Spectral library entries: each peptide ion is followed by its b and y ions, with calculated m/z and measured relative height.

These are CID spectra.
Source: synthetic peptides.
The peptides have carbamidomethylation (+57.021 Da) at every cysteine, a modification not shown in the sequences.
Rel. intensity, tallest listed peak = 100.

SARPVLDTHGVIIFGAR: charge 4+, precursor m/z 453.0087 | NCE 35
  152.092, 1 <y3 2+>
  158.092, 1 <b3 2+>
  159.076, 1 <b2>
  175.119, 3 <y1>
  225.627, 17 <y4 2+>
  246.156, 2 <y2>
  256.153, 1 <b5 2+>
  282.169, 5 <y5 2+>
  303.178, 26 <y3>
  312.695, 1 <b6 2+>
  315.178, 1 <b3>
  326.510, 1 <b9 3+>
  338.711, 1 <y6 2+>
  345.517, 1 <b10 3+>
  357.542, 1 <y10 3+>
  370.208, 1 <b7 2+>
  378.540, 1 <b11 3+>
  388.245, 1 <y7 2+>
  412.230, 1 <b4>
  416.235, 5 <b12 3+>
  416.756, 5 <y8 2+>
  420.732, 1 <b8 2+>
  433.579, 9 <y12 3+>
  450.246, 1 <y4>
  466.602, 1 <y13 3+>
  485.285, 1 <y9 2+>
  489.262, 1 <b9 2+>
  511.299, 1 <b5>
  521.960, 3 <b15 3+>
  535.809, 1 <y10 2+>
  545.639, 1 <b16 3+>
  550.986, 2 <y15 3+>
  563.330, 3 <y5>
  567.307, 8 <b11 2+>
  593.322, 3 <y11 2+>
  623.849, 100 <b12 2+>
  624.383, 100 <b6>
  649.864, 1 <y12 2+>
  676.414, 1 <y6>
  680.391, 71 <b13 2+>
  699.399, 1 <y13 2+>
  739.410, 1 <b7>
  753.925, 1 <b14 2+>
  775.482, 1 <y7>
  782.436, 1 <b15 2+>
  817.954, 1 <b16 2+>
  832.504, 1 <y8>
  840.457, 1 <b8>
  977.516, 1 <b9>
  1133.606, 1 <b11>

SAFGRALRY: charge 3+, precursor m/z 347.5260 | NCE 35
  159.076, 8 <b2>
  182.081, 1 <y1>
  226.137, 1 <y3 2+>
  260.137, 1 <b5 2+>
  306.145, 1 <b3>
  338.182, 2 <y2>
  363.166, 1 <b4>
  368.217, 6 <y6 2+>
  430.248, 1 <b8 2+>
  441.751, 100 <y7 2+>
  451.266, 1 <y3>
  477.269, 3 <y8 2+>
  519.267, 1 <b5>
  522.303, 1 <y4>
  703.389, 1 <b7>

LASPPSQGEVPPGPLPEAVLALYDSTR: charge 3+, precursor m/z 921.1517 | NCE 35
  272.160, 1 <b3>
  276.167, 1 <y2>
  321.148, 1 <y5 2+>
  363.199, 3 <y3>
  369.213, 1 <b4>
  413.209, 1 <y7 2+>
  466.266, 1 <b5>
  469.751, 1 <y8 2+>
  478.226, 2 <y4>
  519.285, 1 <y9 2+>
  553.298, 1 <b6>
  619.325, 1 <y11 2+>
  641.289, 9 <y5>
  667.851, 8 <y12 2+>
  681.357, 1 <b7>
  724.393, 1 <y13 2+>
  738.378, 1 <b8>
  754.373, 7 <y6>
  772.920, 1 <y14 2+>
  801.430, 1 <y15 2+>
  825.410, 8 <y7>
  849.957, 4 <y16 2+>
  867.421, 1 <b9>
  898.483, 100 <y17 2+>
  938.494, 5 <y8>
  948.017, 3 <y18 2+>
  966.489, 5 <b10>
  1037.563, 1 <y9>
  1041.049, 3 <y20 2+>
  1063.542, 1 <b11>
  1108.600, 1 <y10>
  1148.595, 1 <y22 2+>
  1160.595, 1 <b12>
  1197.121, 1 <y23 2+>
  1217.616, 1 <b13>
  1237.642, 1 <y11>
  1245.647, 3 <y24 2+>
  1314.669, 1 <b14>
  1324.682, 1 <y26 2+>
  1334.695, 3 <y12>
  1427.753, 2 <b15>
  1447.779, 1 <y13>
  1524.806, 1 <b16>
  1544.832, 1 <y14>
  1698.906, 1 <y16>
  1823.954, 1 <b19>

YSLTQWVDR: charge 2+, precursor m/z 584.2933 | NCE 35
  175.119, 4 <y1>
  251.103, 9 <b2>
  290.146, 11 <y2>
  352.180, 2 <y5 2+>
  364.187, 1 <b3>
  389.214, 15 <y3>
  402.704, 1 <y6 2+>
  459.246, 14 <y7 2+>
  465.234, 8 <b4>
  502.762, 2 <y8 2+>
  575.294, 100 <y4>
  593.293, 3 <b5>
  703.352, 32 <y5>
  779.372, 4 <b6>
  804.400, 46 <y6>
  878.441, 4 <b7>
  917.484, 32 <y7>
  993.468, 5 <b8>
  1004.516, 8 <y8>

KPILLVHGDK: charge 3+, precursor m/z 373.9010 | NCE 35
  147.113, 2 <y1>
  226.155, 1 <b2>
  228.614, 9 <y4 2+>
  262.140, 1 <y2>
  278.148, 2 <y5 2+>
  283.207, 1 <b5 2+>
  319.161, 6 <y3>
  334.690, 1 <y6 2+>
  339.239, 1 <b3>
  391.232, 1 <y7 2+>
  401.271, 4 <b7 2+>
  429.782, 1 <b8 2+>
  447.774, 5 <y8 2+>
  452.323, 2 <b4>
  456.220, 8 <y4>
  487.295, 17 <b9 2+>
  496.300, 100 <y9 2+>
  555.289, 4 <y5>
  565.407, 5 <b5>
  664.476, 3 <b6>
  668.373, 3 <y6>
  781.457, 7 <y7>
  894.541, 1 <y8>

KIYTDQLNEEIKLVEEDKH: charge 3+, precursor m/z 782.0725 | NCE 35
  242.186, 1 <b2>
  284.172, 3 <y2>
  311.166, 1 <b5 2+>
  329.146, 1 <y5 2+>
  375.195, 1 <b6 2+>
  399.199, 2 <y3>
  405.250, 1 <b3>
  435.222, 1 <y7 2+>
  499.269, 1 <y8 2+>
  506.297, 1 <b4>
  528.241, 2 <y4>
  553.280, 1 <b9 2+>
  555.811, 4 <y9 2+>
  617.801, 1 <b10 2+>
  620.333, 1 <y10 2+>
  621.324, 9 <b5>
  657.284, 4 <y5>
  674.343, 1 <b11 2+>
  738.391, 1 <b12 2+>
  741.875, 2 <y12 2+>
  749.383, 2 <b6>
  756.352, 6 <y6>
  794.933, 5 <b13 2+>
  798.417, 2 <y13 2+>
  844.467, 8 <b14 2+>
  862.447, 11 <y14 2+>
  862.467, 11 <b7>
  869.436, 7 <y7>
  908.988, 5 <b15 2+>
  919.960, 7 <y15 2+>
  970.484, 14 <y16 2+>
  973.509, 6 <b16 2+>
  976.510, 2 <b8>
  997.531, 4 <y8>
  1031.023, 50 <b17 2+>
  1052.016, 53 <y17 2+>
  1095.070, 100 <b18 2+>
  1105.552, 3 <b9>
  1108.558, 32 <y18 2+>
  1110.615, 3 <y9>
  1234.595, 6 <b10>
  1239.658, 1 <y10>
  1347.679, 7 <b11>
  1368.701, 1 <y11>
  1475.774, 1 <b12>
  1482.743, 1 <y12>
  1588.858, 1 <b13>
  1595.828, 1 <y13>
  1687.927, 1 <b14>
  1816.969, 1 <b15>
  1946.012, 1 <b16>

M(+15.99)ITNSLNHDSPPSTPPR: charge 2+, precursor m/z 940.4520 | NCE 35
  272.172, 1 <y2>
  362.174, 2 <b3>
  369.224, 34 <y3>
  464.221, 2 <b8 2+>
  470.272, 8 <y4>
  476.217, 1 <b4>
  477.238, 1 <y9 2+>
  545.767, 4 <y10 2+>
  557.304, 4 <y5>
  563.249, 3 <b5>
  565.251, 1 <b10 2+>
  602.789, 2 <y11 2+>
  654.357, 13 <y6>
  659.331, 4 <y12 2+>
  662.304, 3 <b12 2+>
  676.333, 2 <b6>
  702.847, 7 <y13 2+>
  751.410, 98 <y7>
  756.343, 2 <b14 2+>
  759.868, 10 <y14 2+>
  790.376, 6 <b7>
  804.870, 1 <b15 2+>
  810.392, 35 <y15 2+>
  838.442, 100 <y8>
  853.396, 3 <b16 2+>
  866.934, 5 <y16 2+>
  927.435, 7 <b8>
  953.469, 28 <y9>
  1042.462, 57 <b9>
  1090.528, 33 <y10>
  1129.494, 48 <b10>
  1204.571, 33 <y11>
  1226.547, 4 <b11>
  1317.655, 10 <y12>
  1323.600, 1 <b12>
  1404.687, 10 <y13>
  1410.632, 4 <b13>
  1511.679, 13 <b14>
  1518.729, 5 <y14>
  1608.732, 1 <b15>
  1619.777, 5 <y15>
  1705.785, 1 <b16>
  1732.861, 2 <y16>

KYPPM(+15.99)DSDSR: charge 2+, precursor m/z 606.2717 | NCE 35
  262.151, 61 <y2>
  292.166, 16 <b2>
  377.178, 2 <y3>
  418.186, 4 <b7 2+>
  460.693, 100 <y8 2+>
  464.210, 6 <y4>
  519.216, 3 <b9 2+>
  542.224, 76 <y9 2+>
  748.333, 7 <b6>
  823.325, 12 <y7>
  835.365, 5 <b7>
  920.378, 51 <y8>
  950.392, 41 <b8>
  1037.424, 15 <b9>

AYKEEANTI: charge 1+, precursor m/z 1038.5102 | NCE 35
  347.193, 1 <y3>
  363.203, 7 <b3>
  418.230, 1 <y4>
  492.245, 35 <b4>
  547.272, 1 <y5>
  621.288, 58 <b5>
  676.315, 10 <y6>
  692.325, 90 <b6>
  804.410, 66 <y7>
  806.368, 71 <b7>
  907.416, 100 <b8>
  967.473, 5 <y8>

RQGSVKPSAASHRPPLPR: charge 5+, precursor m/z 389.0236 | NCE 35
  136.589, 1 <y2 2+>
  143.087, 1 <b2 2+>
  171.598, 1 <b3 2+>
  175.119, 3 <y1>
  193.132, 1 <y3 2+>
  215.114, 1 <b4 2+>
  219.466, 1 <b6 3+>
  241.658, 2 <y4 2+>
  251.817, 1 <b7 3+>
  272.172, 26 <y2>
  285.167, 3 <b2>
  290.184, 7 <y5 2+>
  291.512, 25 <y7 3+>
  320.523, 27 <y8 3+>
  328.186, 2 <b10 3+>
  328.696, 2 <b6 2+>
  342.188, 4 <b3>
  344.202, 19 <y9 3+>
  357.196, 6 <b11 3+>
  368.235, 26 <y6 2+>
  377.222, 9 <b7 2+>
  385.256, 1 <y3>
  396.891, 3 <y11 3+>
  420.738, 14 <b8 2+>
  429.220, 50 <b4>
  429.242, 50 <y12 3+>
  436.764, 70 <y7 2+>
  454.916, 12 <b13 3+>
  456.257, 66 <b9 2+>
  480.280, 100 <y8 2+>
  482.309, 14 <y4>
  487.267, 4 <b14 3+>
  491.775, 26 <b10 2+>
  504.963, 3 <y14 3+>
  515.799, 24 <y9 2+>
  528.289, 43 <b5>
  535.291, 6 <b11 2+>
  551.317, 13 <y10 2+>
  557.313, 3 <b16 3+>
  579.361, 6 <y5>
  589.664, 1 <b17 3+>
  594.833, 13 <y11 2+>
  595.667, 5 <y17 3+>
  603.821, 1 <b12 2+>
  643.360, 9 <y12 2+>
  656.384, 6 <b6>
  707.407, 1 <y13 2+>
  735.462, 1 <y6>
  753.437, 1 <b7>
  800.458, 1 <y15 2+>
  835.466, 1 <b16 2+>
  840.469, 1 <b8>
  892.998, 1 <y17 2+>
  982.543, 1 <b10>
  1069.575, 1 <b11>

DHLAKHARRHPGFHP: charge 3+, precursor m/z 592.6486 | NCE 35
  253.093, 5 <b2>
  253.130, 5 <y2>
  283.158, 1 <b5 2+>
  346.169, 1 <y6 2+>
  366.177, 3 <b3>
  387.206, 1 <b7 2+>
  400.198, 1 <y3>
  424.220, 1 <y7 2+>
  437.214, 2 <b4>
  457.219, 1 <y4>
  502.270, 2 <y8 2+>
  537.789, 6 <y9 2+>
  543.307, 6 <b9 2+>
  554.272, 100 <y5>
  565.309, 15 <b5>
  606.318, 1 <y10 2+>
  670.366, 4 <y11 2+>
  691.331, 1 <y6>
  702.368, 1 <b6>
  705.884, 14 <y12 2+>
  762.408, 15 <b13 2+>
  762.426, 15 <y13 2+>
  773.405, 8 <b7>
  830.938, 53 <b14 2+>
  830.956, 53 <y14 2+>
  847.432, 1 <y7>
  929.506, 1 <b8>
  1003.533, 1 <y8>
  1085.608, 1 <b9>